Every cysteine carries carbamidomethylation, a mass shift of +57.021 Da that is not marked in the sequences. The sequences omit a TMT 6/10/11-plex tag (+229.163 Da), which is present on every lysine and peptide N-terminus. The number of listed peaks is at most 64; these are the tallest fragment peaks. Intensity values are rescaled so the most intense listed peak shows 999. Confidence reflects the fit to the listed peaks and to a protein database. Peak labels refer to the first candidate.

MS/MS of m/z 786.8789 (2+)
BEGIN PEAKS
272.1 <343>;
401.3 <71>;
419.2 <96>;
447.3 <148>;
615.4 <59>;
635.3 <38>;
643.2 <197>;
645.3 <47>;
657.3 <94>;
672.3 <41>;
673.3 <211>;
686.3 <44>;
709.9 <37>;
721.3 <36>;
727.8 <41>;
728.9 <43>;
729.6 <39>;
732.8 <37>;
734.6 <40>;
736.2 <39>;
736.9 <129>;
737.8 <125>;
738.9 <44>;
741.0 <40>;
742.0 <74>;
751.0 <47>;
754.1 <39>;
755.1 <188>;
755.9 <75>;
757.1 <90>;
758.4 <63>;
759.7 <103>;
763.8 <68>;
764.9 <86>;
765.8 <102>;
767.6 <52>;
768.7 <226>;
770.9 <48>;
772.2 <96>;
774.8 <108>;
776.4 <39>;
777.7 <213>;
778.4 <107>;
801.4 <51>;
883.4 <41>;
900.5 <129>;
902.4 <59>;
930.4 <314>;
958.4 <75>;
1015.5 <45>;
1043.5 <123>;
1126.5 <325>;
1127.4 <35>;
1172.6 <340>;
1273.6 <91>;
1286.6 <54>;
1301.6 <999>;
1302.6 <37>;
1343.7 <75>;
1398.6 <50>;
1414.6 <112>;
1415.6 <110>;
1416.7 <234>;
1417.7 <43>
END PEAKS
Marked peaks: 272.1 -> y2 | 401.3 -> y3 | 643.2 -> y5 | 772.2 -> y6 | 900.5 -> y7 | 1126.5 -> y9 | 1286.6 -> y10 | 447.3 -> b2 | 673.3 -> b4 | 801.4 -> b5 | 930.4 -> b6 | 1043.5 -> b7 | 1172.6 -> b8 | 1301.6 -> b9 | 1398.6 -> b10 | 883.4 -> y7-NH3 | 419.2 -> a2 | 645.3 -> a4 | 902.4 -> a6 | 1015.5 -> a7 | 777.7 -> parent-H2O^2 | 1127.4 -> y9 iso1 | 1302.6 -> b9 iso1
Shortlist:
1) GCPEQELEEPR (secure)
Modified residues: only the fixed ones
Chemical formula: C62[13C]4H106N17[15N]O24S
Theoretical neutral mass: 1571.7453 Da
Bond coverage: 9 of 10
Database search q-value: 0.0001

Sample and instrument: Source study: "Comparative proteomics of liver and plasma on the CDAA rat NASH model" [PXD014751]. Source organism: Rattus norvegicus. The sample: strain: Han Wistar (RjHan:WI); time: 12 weeks on diet; diet: CDAA and CSAA animals mixed in one TMT plex. The protease used was trypsin. Instrument: Orbitrap Fusion Lumos, CID. Fragment m/z values are accurate only to about 0.5.